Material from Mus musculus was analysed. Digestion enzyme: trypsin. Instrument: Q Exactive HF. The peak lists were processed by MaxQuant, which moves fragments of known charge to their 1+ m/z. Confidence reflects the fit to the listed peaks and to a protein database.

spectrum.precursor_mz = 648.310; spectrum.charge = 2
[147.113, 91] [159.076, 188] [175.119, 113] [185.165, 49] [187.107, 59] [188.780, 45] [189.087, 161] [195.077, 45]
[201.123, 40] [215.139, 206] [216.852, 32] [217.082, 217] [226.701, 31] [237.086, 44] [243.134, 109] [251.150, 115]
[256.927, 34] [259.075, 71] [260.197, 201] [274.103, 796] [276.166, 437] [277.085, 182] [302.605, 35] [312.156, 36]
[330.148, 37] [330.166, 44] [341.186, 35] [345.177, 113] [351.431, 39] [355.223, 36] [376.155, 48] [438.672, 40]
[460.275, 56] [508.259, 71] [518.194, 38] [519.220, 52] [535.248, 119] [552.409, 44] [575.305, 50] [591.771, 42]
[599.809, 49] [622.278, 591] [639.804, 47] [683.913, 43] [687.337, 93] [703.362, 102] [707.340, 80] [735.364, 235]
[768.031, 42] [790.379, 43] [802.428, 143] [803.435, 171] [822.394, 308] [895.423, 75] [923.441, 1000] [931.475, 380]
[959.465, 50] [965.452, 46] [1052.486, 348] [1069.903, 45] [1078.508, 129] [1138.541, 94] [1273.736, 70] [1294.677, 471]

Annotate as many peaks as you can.
175.119 [y1], 276.166 [y2], 535.248 [y5], 622.278 [y6], 735.364 [y7], 822.394 [y8], 923.441 [y9], 159.076 [b2], 274.103 [b3], 189.087 [internal TS], 201.123 [internal VT], 217.082 [internal DT], 345.177 [internal SLSG]

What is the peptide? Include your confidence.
{"SADVTSLSGSDTR": "99%"}

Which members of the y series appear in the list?
y1, y2, y5, y6, y7, y8 and y9.